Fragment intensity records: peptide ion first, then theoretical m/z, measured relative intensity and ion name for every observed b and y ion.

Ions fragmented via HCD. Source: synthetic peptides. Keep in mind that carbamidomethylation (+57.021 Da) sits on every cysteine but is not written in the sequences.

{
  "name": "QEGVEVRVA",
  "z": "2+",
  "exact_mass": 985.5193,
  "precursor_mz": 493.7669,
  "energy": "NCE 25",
  "mz": [189.123, 258.108, 287.171, 315.130, 336.706, 345.224, 365.216, 399.709, 414.198, 429.738, 444.293, 449.243, 543.241, 573.336, 672.404, 729.425, 798.410, 858.468],
  "intensity": [3, 16, 1, 3, 3, 20, 4, 1, 3, 1, 40, 5, 1, 100, 7, 55, 1, 7],
  "assignment": ["y_2+", "b_2+", "y_5++", "b_3+", "y_6++", "y_3+", "y_7++", "b_7++", "b_4+", "y_8++", "y_4+", "b_8++", "b_5+", "y_5+", "y_6+", "y_7+", "b_7+", "y_8+"]
}

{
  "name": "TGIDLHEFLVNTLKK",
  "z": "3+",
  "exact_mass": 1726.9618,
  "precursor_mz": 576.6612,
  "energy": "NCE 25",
  "mz": [147.113, 159.076, 272.160, 275.208, 302.195, 319.169, 351.729, 383.690, 387.187, 388.292, 408.271, 457.224, 481.805, 489.340, 500.271, 513.766, 546.327, 563.301, 603.382, 614.856, 620.322, 637.330, 670.846, 671.398, 702.451, 728.912, 785.454, 813.964, 815.535, 913.441, 962.603, 1026.526, 1091.646],
  "intensity": [10, 32, 10, 5, 4, 2, 7, 3, 9, 2, 2, 5, 3, 6, 7, 6, 4, 5, 24, 18, 3, 4, 4, 28, 14, 100, 75, 61, 7, 7, 4, 9, 3],
  "assignment": ["y_1+", "b_2+", "b_3+", "y_2+", "y_5++", "b_6++", "y_6++", "b_7++", "b_4+", "y_3+", "y_7++", "b_8++", "y_8++", "y_4+", "b_5+", "b_9++", "y_9++", "b_10++", "y_5+", "y_10++", "b_11++", "b_6+", "b_12++", "y_11++", "y_6+", "y_12++", "y_13++", "y_14++", "y_7+", "b_8+", "y_8+", "b_9+", "y_9+"]
}

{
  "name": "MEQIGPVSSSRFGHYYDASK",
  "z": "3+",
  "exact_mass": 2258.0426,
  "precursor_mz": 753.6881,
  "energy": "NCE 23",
  "mz": [147.113, 261.090, 305.182, 389.149, 502.233, 559.254, 660.324, 709.328, 752.844, 755.376, 757.364, 850.905, 879.416, 935.958, 977.941, 999.987, 1064.508],
  "intensity": [1, 16, 5, 39, 12, 7, 1, 1, 8, 1, 1, 36, 100, 43, 3, 35, 8],
  "assignment": ["y_1+", "b_2+", "y_3+", "b_3+", "b_4+", "b_5+", "b_12++", "y_12++", "y_13++", "b_7+", "b_14++", "y_15++", "y_16++", "y_17++", "b_17++", "y_18++", "y_19++"]
}

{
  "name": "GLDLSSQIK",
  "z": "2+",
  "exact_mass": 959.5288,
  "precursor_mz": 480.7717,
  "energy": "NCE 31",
  "mz": [147.113, 171.113, 260.197, 286.140, 388.255, 399.224, 452.261, 475.287, 486.256, 562.320, 675.404, 790.430],
  "intensity": [13, 40, 7, 41, 3, 2, 2, 17, 3, 66, 35, 100],
  "assignment": ["y_1+", "b_2+", "y_2+", "b_3+", "y_3+", "b_4+", "y_8++", "y_4+", "b_5+", "y_5+", "y_6+", "y_7+"]
}

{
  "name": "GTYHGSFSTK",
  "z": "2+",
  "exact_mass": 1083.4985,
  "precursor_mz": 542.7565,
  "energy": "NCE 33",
  "mz": [147.113, 159.076, 248.160, 335.193, 382.190, 459.199, 463.722, 482.261, 514.246, 516.220, 569.293, 603.252, 626.314, 750.321, 763.373, 837.353, 926.437],
  "intensity": [68, 10, 45, 24, 95, 23, 38, 12, 10, 26, 14, 18, 100, 22, 60, 13, 18],
  "assignment": ["y_1+", "b_2+", "y_2+", "y_3+", "y_7++", "b_4+", "y_8++", "y_4+", "y_9++", "b_5+", "y_5+", "b_6+", "y_6+", "b_7+", "y_7+", "b_8+", "y_8+"]
}